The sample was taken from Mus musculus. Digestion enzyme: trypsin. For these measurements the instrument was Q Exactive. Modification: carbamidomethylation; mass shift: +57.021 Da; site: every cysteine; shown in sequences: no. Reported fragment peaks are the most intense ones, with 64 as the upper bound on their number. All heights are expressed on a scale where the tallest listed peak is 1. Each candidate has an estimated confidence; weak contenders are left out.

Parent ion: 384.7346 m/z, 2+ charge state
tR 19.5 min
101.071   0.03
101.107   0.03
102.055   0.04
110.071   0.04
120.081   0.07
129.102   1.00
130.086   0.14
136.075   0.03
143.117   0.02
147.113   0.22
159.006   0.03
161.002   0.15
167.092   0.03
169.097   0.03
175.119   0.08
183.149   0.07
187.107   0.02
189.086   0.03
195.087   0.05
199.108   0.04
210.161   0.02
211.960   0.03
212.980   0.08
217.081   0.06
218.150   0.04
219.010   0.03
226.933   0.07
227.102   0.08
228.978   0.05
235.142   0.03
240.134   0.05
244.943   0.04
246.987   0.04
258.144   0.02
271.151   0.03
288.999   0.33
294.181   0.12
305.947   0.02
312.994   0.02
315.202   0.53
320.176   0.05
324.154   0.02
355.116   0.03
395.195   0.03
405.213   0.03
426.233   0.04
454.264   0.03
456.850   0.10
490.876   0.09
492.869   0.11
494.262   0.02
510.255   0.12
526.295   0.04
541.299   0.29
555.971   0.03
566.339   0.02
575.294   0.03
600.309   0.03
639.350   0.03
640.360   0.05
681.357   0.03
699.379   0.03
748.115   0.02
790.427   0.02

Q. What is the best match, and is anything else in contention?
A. KVPEPAK
Conf.: 98%

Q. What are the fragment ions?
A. a1 (101.107), Imm-E (102.055), y1-H2O (129.102), y1-NH3 (130.086), y1 (147.113), b2-H2O (210.161), y2 (218.150), y5++ (271.151), y3 (315.202), internal-PEP (324.154), internal-PEPA (395.195), y4-H2O (426.233), b4 (454.264), y5 (541.299), y6 (640.360)

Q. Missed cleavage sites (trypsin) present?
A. 1 left uncut: after K1.

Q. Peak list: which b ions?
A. b4.

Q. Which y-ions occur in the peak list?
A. y1, y2, y3, y5 and y6.

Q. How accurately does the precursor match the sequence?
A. From the calculated m/z, 384.7343, an error of +0.7 ppm follows.